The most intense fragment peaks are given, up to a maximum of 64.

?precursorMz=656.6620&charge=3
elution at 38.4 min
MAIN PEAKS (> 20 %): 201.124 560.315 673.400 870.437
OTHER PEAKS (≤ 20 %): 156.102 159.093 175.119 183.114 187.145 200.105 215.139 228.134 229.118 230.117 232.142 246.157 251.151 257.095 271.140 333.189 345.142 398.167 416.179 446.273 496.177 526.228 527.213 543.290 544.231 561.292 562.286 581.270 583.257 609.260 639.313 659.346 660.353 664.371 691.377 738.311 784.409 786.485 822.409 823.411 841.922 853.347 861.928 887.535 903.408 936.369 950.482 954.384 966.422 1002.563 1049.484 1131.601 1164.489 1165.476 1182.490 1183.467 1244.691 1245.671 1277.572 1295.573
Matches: {"DLGN(+0.98)GEHLEDTILNITGR": 0.99}
Elemental formula: C82H134N24O32
Precursor mass error: +2.3 ppm
Matched intensity: 65%
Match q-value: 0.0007
Stretches of unproven order: D1-L2, G5-E6
Identified fragments:
* 175.119 = y(1)+
* 187.145 = int TI-CO
* 201.124 = a(2)+
* 215.139 = int TI
* 228.134 = int LN
* 229.118 = b(2)+
* 232.142 = y(2)+
* 251.151 = int HL
* 333.189 = y(3)+
* 446.273 = y(4)+
* 543.290 = y(5)-NH3+
* 560.315 = y(5)+
* 673.400 = y(6)+
* 691.377 = y(12)++
* 784.409 = y(14)++
* 786.485 = y(7)+
* 841.922 = y(15)++
* 870.437 = y(16)++
* 887.535 = y(8)+
* 966.422 = b(9)+
* 1002.563 = y(9)+
* 1131.601 = y(10)+
* 1164.489 = b(11)-H2O+
* 1165.476 = b(11)-NH3+
* 1182.490 = b(11)+
* 1244.691 = y(11)+
* 1277.572 = b(12)-H2O+
* 1295.573 = b(12)+

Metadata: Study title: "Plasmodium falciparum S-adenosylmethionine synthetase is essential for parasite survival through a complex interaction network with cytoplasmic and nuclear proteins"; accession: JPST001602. The sample: organism: Plasmodium falciparum; strain: NF54; extract: streptavidin pull-down of biotinylated proteins; method: nanoLC-MS/MS Orbitrap Exploris 480 DDA positive mode. The protease used was trypsin. Fragmentation = HCD.